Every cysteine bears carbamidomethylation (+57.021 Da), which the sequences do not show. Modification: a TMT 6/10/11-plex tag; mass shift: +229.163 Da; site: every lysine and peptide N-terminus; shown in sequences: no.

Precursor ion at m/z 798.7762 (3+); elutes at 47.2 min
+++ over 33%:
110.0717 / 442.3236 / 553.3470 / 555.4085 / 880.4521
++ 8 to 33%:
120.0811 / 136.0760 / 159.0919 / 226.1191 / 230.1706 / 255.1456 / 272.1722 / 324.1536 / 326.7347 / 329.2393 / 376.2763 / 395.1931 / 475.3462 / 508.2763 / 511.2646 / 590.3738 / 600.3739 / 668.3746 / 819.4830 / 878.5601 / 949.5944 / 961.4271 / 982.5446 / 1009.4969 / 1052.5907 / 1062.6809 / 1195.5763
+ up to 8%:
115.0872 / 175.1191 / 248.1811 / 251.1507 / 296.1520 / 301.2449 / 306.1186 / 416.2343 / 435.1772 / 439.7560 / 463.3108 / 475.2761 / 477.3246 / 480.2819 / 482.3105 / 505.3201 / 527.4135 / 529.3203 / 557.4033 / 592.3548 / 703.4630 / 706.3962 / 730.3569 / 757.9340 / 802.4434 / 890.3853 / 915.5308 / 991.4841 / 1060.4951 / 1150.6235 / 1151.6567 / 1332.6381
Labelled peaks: 175.1191 is y1 +R, 272.1722 is y2 +P, 482.3105 is y4 +PI, 553.3470 is y5 +A, 668.3746 is y6 +D, 880.4521 is y8 +PD, 1009.4969 is y9 +E, 1195.5763 is y10 +W, 1332.6381 is y11 +H, 329.2393 is b1 +V, 442.3236 is b2 +L, 555.4085 is b3 +L, 878.5601 is b6 +PPE, 949.5944 is b7 +A, 1062.6809 is b8 +L, 600.3739 is b9^2+ +H, 757.9340 is b11^2+ +WE, 255.1456 is y2-NH3, 991.4841 is y9-H2O, 301.2449 is a1, 527.4135 is a3, 251.1507 is int. LH, 324.1536 is int. PPE, 395.1931 is int. PPEA, 508.2763 is int. PPEAL, 110.0717 is Imm-H, 159.0919 is Imm-W, 230.1706 is intact tag
Matches:
1. VLLPPEALHWEPDDAPIPR | 0.99
Mods: only the fixed ones; Chemical formula: C109[13C]4H173N26[15N]O30; Precursor error: +5.1 ppm; Intensity explained: 70%; Cleavages seen: 14 of 18; Order taken from the database: P4-E6, P12-D13, P16-I17

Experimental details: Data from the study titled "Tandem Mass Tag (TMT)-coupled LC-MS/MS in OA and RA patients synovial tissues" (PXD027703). The sample derives from Homo sapiens. Synovial tissue lysed in SDT buffer (SDS, Tris, DTT), trypsin digestion, TMT labelling, high pH reversed-phase fractionation into fractions, LC-MS/MS on Q Exactive. Recorded for this sample: run type: fraction series; material: synovial tissue; mixed groups: rheumatoid arthritis pools and osteoarthritis pools; extract: high pH reversed-phase peptide fraction. Proteolysis was carried out with trypsin. Run on Q Exactive, fragmented with HCD.